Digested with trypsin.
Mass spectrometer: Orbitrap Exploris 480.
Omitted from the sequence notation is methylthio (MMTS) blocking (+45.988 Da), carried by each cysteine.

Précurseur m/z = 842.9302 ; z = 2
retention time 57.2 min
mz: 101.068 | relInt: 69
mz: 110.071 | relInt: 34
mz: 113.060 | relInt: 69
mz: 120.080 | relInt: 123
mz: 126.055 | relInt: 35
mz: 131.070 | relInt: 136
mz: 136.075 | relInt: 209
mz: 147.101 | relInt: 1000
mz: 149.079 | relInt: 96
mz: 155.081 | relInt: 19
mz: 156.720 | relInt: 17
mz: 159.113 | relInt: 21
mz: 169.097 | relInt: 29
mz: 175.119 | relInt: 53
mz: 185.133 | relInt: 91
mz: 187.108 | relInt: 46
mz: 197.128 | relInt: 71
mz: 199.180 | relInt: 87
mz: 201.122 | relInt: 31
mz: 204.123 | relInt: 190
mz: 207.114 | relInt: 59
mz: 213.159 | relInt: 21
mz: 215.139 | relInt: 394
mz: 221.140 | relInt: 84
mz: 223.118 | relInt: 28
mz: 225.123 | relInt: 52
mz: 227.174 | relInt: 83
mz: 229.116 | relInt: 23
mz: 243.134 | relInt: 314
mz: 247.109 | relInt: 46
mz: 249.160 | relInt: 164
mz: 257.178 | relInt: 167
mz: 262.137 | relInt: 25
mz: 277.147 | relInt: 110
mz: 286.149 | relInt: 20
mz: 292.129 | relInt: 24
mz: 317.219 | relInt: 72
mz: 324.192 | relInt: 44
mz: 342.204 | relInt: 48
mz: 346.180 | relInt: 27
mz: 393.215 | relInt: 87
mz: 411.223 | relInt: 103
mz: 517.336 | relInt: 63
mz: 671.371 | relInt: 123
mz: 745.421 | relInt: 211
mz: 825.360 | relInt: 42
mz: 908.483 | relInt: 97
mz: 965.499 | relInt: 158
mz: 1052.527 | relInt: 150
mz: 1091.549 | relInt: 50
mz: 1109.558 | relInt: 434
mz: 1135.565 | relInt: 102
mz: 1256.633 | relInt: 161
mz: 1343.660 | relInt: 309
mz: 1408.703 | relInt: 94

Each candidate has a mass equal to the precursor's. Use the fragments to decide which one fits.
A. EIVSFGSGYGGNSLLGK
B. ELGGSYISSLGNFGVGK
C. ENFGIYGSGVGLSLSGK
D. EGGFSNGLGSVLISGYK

Pick A, EIVSFGSGYGGNSLLGK.

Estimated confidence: almost certain
Fragment ions: y3 317.219; y5 517.336; y8 745.421; y9 908.483; y10 965.499; y11 1052.527; y12 1109.558; y13 1256.633; y14 1343.660; b2 243.134; b3 342.204; y2-NH3 187.108; y7-NH3 671.371; y12-H2O 1091.549; b2-H2O 225.123; b3-H2O 324.192; b4-H2O 411.223; a2 215.139; internal LL-CO 199.180; internal SL 201.122; internal IV 213.159; internal LL 227.174; internal SFG 292.129; immonium F 120.080; immonium Y 136.075